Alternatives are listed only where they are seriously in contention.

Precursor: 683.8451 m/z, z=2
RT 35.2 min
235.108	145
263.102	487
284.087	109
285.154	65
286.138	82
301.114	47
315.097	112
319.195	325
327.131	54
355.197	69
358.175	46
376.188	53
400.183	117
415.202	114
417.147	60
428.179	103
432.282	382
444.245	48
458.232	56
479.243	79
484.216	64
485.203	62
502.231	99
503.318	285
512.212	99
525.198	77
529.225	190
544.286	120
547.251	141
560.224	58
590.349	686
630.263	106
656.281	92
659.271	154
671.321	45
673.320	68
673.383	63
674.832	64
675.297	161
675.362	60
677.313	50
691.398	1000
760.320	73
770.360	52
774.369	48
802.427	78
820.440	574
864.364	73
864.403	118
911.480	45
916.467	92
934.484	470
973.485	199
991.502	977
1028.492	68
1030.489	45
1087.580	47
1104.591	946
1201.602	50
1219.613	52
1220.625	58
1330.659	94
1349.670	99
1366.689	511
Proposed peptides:
1. FDLGNETSALTAK (confidence 0.99)
Mods: none | Molecular formula: C59H95N15O22 | Calculated mass: 1365.6776 Da | Precursor mass error: -1.4 ppm | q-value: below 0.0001 | Species: Caulobacter vibrioides | Order taken from the database: T11-K13
Annotation: y3 319.195 | y4 432.282 | y5 503.318 | y6 590.349 | y7 691.398 | y8 820.440 | y9 934.484 | y10 991.502 | y11 1104.591 | y12 1219.613 | b2 263.102 | b3 376.188 | b5 547.251 | b8 864.364 | y7-H2O 673.383 | y8-H2O 802.427 | y9-H2O 916.467 | y10-H2O 973.485 | y11-NH3^2 544.286 | y12-H2O 1201.602 | b3-H2O 358.175 | b6-NH3 659.271 | b7-NH3 760.320 | b10-H2O 1030.489 | a2 235.108 | precursor 1366.689 | LGN internal 285.154 | DLG internal 286.138 | GNE internal 301.114 | DLGN internal 400.183 | y12 isotope 1220.625

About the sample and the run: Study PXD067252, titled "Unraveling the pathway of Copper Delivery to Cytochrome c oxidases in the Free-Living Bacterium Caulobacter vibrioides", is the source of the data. The sample under study is from Caulobacter vibrioides NA1000. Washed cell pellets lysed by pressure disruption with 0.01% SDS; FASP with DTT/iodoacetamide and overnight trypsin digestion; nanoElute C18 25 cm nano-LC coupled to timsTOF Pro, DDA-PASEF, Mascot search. The sample: strain: NA1000; material: whole cells. The proteins were cleaved with trypsin. Spectra from timsTOF Pro.